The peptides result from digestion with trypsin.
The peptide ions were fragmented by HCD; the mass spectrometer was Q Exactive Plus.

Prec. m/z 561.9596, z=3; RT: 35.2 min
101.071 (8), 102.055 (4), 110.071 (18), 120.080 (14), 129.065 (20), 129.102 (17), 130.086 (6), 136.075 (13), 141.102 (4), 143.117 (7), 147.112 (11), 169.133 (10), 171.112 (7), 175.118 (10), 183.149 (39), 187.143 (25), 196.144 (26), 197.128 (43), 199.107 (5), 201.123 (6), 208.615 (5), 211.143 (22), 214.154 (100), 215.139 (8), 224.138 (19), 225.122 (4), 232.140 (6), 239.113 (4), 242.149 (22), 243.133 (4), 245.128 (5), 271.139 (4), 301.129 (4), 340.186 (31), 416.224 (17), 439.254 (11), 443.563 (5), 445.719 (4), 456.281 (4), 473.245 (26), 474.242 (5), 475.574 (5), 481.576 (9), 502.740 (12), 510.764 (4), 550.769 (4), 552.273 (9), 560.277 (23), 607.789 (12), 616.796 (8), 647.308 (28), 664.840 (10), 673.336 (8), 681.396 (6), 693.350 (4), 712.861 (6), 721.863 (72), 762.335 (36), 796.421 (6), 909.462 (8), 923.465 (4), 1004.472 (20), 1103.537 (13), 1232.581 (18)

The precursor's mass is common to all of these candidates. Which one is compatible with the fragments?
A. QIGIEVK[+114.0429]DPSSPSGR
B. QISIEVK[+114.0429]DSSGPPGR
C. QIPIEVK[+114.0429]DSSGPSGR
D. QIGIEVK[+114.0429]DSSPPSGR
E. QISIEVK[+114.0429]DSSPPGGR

Choose C, QIPIEVK[+114.0429]DSSGPSGR. Number of matched b and y ions: 7 for A, 4 for B, 17 for C, 7 for D and 4 for E.

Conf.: 0.99
Annotation: a1 (101.071) | imm(E) (102.055) | y1 (175.118) | int IP-CO (183.149) | y4 2+ (208.615) | int IP (211.143) | a2 (214.154) | int IE-CO (215.139) | b2-H2O (224.138) | b2-NH3 (225.122) | y2 (232.140) | b2 (242.149) | int IE (243.133) | int PIE (340.186) | y4 (416.224) | int PIEV (439.254) | y5 (473.245) | y13 3+ (481.576) | y9 2+ (502.740) | y10 2+ (552.273) | y6 (560.277) | y11-H2O 2+ (607.789) | y11 2+ (616.796) | y7 (647.308) | y12 2+ (673.336) | y13-H2O 2+ (712.861) | y13 2+ (721.863) | y8 (762.335) | int PIEVK[+114.0429]D (796.421) | y9 (1004.472) | y10 (1103.537) | y11 (1232.581)